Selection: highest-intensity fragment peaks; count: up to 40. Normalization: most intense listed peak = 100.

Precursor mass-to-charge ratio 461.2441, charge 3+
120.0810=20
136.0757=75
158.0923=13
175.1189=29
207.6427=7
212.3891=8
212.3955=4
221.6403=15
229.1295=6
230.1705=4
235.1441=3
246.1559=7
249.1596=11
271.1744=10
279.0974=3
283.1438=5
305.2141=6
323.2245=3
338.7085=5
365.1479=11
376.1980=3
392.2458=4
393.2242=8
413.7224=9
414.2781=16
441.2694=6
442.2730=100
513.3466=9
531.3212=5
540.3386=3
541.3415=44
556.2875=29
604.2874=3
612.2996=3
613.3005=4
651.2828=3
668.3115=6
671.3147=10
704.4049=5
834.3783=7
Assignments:
| m/z | ion |
|---|---|
| 175.12 | y1 +R |
| 246.16 | y2 +A |
| 393.22 | y3 +F |
| 556.29 | y4 +Y |
| 671.31 | y5 +D |
| 834.38 | y6 +Y |
| 392.25 | b1 +(tmtpro)-S |
| 413.72 | b4++ +RYD |
| 158.09 | y1-NH3 |
| 229.13 | y2-NH3 |
| 376.20 | y3-NH3 |
| 531.32 | b2-NH3 |
| 279.10 | int YD |
| 120.08 | Imm-F |
| 136.08 | Imm-Y |
| 305.21 | intact tag |
What it could be:
1) (tmtpro)-SRYDYFAR 0.99
Modifications: a TMTpro tag on the N-terminus | Chemical formula: C57[13C]7H93N15[15N]2O17 | Calculated monoisotopic mass: 1380.7111 Da | Explained intensity: 45% | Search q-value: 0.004 | Measured neutral mass: 1380.710 Da | Residues whose order the peaks leave open: none

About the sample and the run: The sample is from Rattus norvegicus. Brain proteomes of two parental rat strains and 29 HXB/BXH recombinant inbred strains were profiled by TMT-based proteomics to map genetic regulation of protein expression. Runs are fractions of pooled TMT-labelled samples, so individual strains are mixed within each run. Experimental condition: material: whole brain. Protein digestion was performed with trypsin. Measured on Orbitrap Fusion (HCD).